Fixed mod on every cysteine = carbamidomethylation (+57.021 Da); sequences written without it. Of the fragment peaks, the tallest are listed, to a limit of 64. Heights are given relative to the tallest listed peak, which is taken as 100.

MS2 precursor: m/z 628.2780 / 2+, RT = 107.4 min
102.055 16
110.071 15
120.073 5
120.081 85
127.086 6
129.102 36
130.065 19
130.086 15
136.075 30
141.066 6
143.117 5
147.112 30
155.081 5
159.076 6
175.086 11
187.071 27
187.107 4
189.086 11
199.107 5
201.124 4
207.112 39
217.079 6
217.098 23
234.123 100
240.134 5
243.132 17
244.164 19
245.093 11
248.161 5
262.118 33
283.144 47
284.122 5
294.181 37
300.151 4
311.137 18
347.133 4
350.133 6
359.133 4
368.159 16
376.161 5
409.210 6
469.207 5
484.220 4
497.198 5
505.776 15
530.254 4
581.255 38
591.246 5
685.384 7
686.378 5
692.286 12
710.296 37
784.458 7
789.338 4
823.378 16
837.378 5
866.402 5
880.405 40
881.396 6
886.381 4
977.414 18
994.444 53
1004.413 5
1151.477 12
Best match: NFNGLEGDDFK
Match confidence: 0.90
Close rivals: nothing close
Elemental formula: C55H78N14O20; Theoretical neutral mass: 1254.5517 Da; Mass error: -8.1 ppm; Matched intensity: 60%; Bonds covered: 8 of 10; Protein match: Mucin-2 (MUC2, Q02817); Residues the ladder does not order: N1-F2, G7-D8
Marked peaks:
- 234.12: a2
- 120.08: Imm-F
- 994.44: y9
- 880.41: y8
- 581.26: y5
- 710.30: y6
- 294.18: y2
- 129.10: y1-H2O
- 262.12: b2
- 147.11: y1
- 187.07: internal EG
- 977.41: y9-NH3
- 243.13: internal LE
- 102.06: Imm-E
- 823.38: y7
- 130.09: y1-NH3
- 692.29: y6-H2O
- 245.09: b2-NH3
- 409.21: y3
- 159.08: internal EG-CO
- 376.16: b3
- 359.13: b3-NH3

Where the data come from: The sample originates from Homo sapiens. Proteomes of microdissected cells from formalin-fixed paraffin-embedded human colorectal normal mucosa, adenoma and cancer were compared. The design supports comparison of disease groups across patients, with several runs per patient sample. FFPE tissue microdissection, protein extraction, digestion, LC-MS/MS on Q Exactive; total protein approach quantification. Experimental condition: material: colorectal tissue, microdissected cells (FFPE); clinical group: normal mucosa. Fragmentation by HCD.